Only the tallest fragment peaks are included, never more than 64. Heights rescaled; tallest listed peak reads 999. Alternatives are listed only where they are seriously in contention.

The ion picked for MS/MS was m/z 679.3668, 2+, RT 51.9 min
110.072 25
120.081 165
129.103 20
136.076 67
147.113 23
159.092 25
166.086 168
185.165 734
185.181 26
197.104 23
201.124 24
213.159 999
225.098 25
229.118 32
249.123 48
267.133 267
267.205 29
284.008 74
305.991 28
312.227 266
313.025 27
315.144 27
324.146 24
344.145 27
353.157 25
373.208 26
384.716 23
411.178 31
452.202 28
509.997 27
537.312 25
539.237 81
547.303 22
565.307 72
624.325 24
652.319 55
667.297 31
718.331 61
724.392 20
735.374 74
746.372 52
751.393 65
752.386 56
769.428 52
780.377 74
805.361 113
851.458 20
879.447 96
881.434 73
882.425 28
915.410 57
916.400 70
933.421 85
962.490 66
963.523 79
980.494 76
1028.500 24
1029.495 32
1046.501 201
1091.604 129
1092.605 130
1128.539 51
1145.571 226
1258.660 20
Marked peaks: 166.086 is y1 +F; 267.133 is y2 +T; 718.331 is y5 +HWQ; 805.361 is y6 +S; 933.421 is y7 +Q; 1046.501 is y8 +L; 1145.571 is y9 +V; 1258.660 is y10 +L; 213.159 is b2 +VL; 312.227 is b3 +V; 1091.604 is b9; 249.123 is y2-H2O; 915.410 is y7-H2O; 916.400 is y7-NH3; 1028.500 is y8-H2O; 1128.539 is y9-NH3; 185.165 is a2; 197.104 is int. SH-CO; 225.098 is int. SH; 315.144 is int. WQ; 324.146 is int. HW; 353.157 is int. QSH; 411.178 is int. SHW; 452.202 is int. HWQ; 539.237 is int. QSHW; 110.072 is H immonium; 120.081 is F immonium; 159.092 is W immonium; 1092.605 is b9 13C
Peptide: VLVLQSHWQTF [confident, 99%]
Molecular formula: C65H96N16O16
Theoretical neutral mass: 1356.7190 Da
Error: +0.0 ppm
Explained intensity: 73%
Bonds covered: 8 of 10
Protein's organism: Homo sapiens
Precursor neutral mass: 1356.719 Da
Order not fixed by the main ion series: H7-Q9

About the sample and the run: Organism: Homo sapiens. Fragmentation mode: HCD.